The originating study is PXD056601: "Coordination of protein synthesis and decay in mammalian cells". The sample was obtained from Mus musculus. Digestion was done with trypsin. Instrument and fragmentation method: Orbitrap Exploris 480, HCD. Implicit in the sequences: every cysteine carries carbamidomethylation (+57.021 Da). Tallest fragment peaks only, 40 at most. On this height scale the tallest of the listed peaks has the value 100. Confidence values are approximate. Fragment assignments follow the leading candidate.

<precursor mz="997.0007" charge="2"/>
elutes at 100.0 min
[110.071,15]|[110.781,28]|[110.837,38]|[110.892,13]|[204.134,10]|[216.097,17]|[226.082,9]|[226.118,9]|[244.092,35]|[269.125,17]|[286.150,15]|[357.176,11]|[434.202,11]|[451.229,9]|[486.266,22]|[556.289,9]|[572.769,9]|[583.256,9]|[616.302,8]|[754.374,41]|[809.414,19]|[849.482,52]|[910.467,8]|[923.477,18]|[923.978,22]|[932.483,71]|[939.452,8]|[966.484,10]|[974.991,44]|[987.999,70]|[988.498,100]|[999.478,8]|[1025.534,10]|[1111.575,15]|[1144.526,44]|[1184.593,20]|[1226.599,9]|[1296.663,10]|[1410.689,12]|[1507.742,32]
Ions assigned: 451.229 (y3), 849.482 (y7), 1184.593 (y10), 1410.689 (y12), 1507.742 (y13), 754.374 (y13²⁺), 932.483 (y16²⁺), 286.150 (b2), 486.266 (b4), 809.414 (b7), 1144.526 (b10), 572.769 (b10²⁺), 923.477 (b16²⁺), 434.202 (y3-NH3), 923.978 (y16-NH3²⁺), 269.125 (b2-NH3), 987.999 (prec-H2O²⁺), 988.498 (prec-NH3²⁺)
Best candidate: ERVTPPEGYDVVTVFRE (prob. 99%)
Modifications: none
Chemical formula: C89H137N23O29
Share of listed intensity explained: 64%
Bond coverage: 8 of 16
Residues the ladder does not order: V3-T4, P6-E7, G8-D10, V11-V14, F15-R16